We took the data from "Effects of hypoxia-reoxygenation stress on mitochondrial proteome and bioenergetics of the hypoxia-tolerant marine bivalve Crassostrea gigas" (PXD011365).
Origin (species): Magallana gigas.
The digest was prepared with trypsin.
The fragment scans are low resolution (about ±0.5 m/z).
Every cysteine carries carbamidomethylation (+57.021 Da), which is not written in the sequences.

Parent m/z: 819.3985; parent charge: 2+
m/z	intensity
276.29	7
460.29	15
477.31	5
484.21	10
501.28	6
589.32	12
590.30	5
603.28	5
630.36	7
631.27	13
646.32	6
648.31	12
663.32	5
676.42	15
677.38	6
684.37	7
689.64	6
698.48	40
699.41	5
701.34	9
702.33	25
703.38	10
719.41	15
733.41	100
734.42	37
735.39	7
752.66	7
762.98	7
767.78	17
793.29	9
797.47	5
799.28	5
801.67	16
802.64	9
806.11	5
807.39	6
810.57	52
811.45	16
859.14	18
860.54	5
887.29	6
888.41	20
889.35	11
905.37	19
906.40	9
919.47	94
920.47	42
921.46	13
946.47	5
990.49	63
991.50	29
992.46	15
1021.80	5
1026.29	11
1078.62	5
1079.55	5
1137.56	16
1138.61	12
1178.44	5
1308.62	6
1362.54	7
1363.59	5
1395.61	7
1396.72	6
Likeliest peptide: LESGNFAWGSEAITR
Conf.: almost certain, 99%
Also possible: none in contention
Modified residues: none | Chemical formula: C72H108N20O24 | Calculated monoisotopic mass: 1636.7845 Da | Explained intensity: 77% | Bond coverage: 11 of 14 | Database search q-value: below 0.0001 | Neutral mass: 1636.782 Da
Fragment ions:
| m/z | ion |
|---|---|
| 733.41 | y7 |
| 919.47 | y8 |
| 990.49 | y9 |
| 810.57 | precursor-H2O++ |
| 920.47 | y8 isotope |
| 698.48 | y13++ |
| 734.42 | y7 isotope |
| 991.50 | y9 isotope |
| 702.33 | b7-NH3 |
| 888.41 | b8-NH3 |
| 905.37 | b8 |
| 1137.56 | y10 |
| 676.42 | y6 |
| 460.29 | y4 |
| 719.41 | b7 |
| 631.27 | b6-NH3 |
| 1138.61 | y10 isotope |
| 589.32 | y5 |
| 648.31 | b6 |
| 889.35 | b8-NH3 isotope |
| 703.38 | b7-NH3 isotope |
| 484.21 | b5-NH3 |
| 701.34 | b7-H2O |
| 906.40 | b8 isotope |
| 1362.54 | b13 |
| 630.36 | b6-H2O |
| 1395.61 | y13 |
| 276.29 | y2 |
| 762.98 | y14++ |
| 677.38 | y6 isotope |
| 1396.72 | y13 isotope |
| 501.28 | b5 |
| 1308.62 | y12 |
| 590.30 | y5 isotope |
| 1363.59 | b13 isotope |
| 1178.44 | b11 |